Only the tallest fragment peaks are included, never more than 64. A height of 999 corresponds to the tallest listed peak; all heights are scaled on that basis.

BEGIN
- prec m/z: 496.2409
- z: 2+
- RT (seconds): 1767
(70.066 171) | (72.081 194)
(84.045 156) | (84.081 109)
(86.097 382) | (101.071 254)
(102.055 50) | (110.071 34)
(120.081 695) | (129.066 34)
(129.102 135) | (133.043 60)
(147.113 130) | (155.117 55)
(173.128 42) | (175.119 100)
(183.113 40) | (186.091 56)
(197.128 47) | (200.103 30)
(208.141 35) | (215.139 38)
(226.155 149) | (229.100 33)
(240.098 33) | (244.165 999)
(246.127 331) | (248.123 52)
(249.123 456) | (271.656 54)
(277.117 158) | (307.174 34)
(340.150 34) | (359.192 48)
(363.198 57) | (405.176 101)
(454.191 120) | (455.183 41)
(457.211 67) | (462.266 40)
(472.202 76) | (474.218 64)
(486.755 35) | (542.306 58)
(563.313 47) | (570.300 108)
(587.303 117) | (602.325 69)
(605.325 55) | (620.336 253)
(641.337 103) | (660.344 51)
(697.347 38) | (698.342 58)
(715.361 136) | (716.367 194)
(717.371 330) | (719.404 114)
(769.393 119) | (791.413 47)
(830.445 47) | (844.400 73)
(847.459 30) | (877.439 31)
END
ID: FEQLDDPK
Probability: 99%
Modified residues: none
Chemical formula: C44H66N10O16
Monoisotopic mass: 990.4658 Da
Cleavages seen: 7 of 7
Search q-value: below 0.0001
Protein match: Threonine dehydrogenase and related Zn-dependent dehydrogenase (RAM_18960, A0A9R0NX71)
Position in protein: 14-21
Species: Amycolatopsis mediterranei
Neutral mass: 990.467 Da
Residues whose order the peaks leave open: none
Identified fragments:
70.066,immonium P
84.045,immonium E-H2O
84.081,immonium K-NH3
86.097,immonium L/I
101.071,immonium Q
102.055,immonium E
120.081,immonium F
129.102,y1-H2O
147.113,y1
226.155,y2-H2O
229.100,y4-NH3++
244.165,y2
249.123,a2
277.117,b2
359.192,y3
405.176,b3
472.202,int QLDD
474.218,y4
587.303,y5
697.347,y6-H2O
715.361,y6
844.400,y7
Probable co-eluting peptide: GRENIAQVGTVTSR/3 at m/z 496.60, with y1 175.119, y3 363.198, y4 462.266, y5 563.313, b5 570.300, y6 620.336, b6 641.337, y7 719.404, b7 769.393, y8 847.459

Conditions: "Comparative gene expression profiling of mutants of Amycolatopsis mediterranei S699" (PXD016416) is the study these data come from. Sample origin: Amycolatopsis mediterranei S699. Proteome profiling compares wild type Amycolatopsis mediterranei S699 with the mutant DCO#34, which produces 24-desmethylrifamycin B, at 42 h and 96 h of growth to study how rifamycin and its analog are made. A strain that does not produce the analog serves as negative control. Sample conditions: material: cells. Proteins were cut into peptides with trypsin. The spectra were recorded on Q Exactive.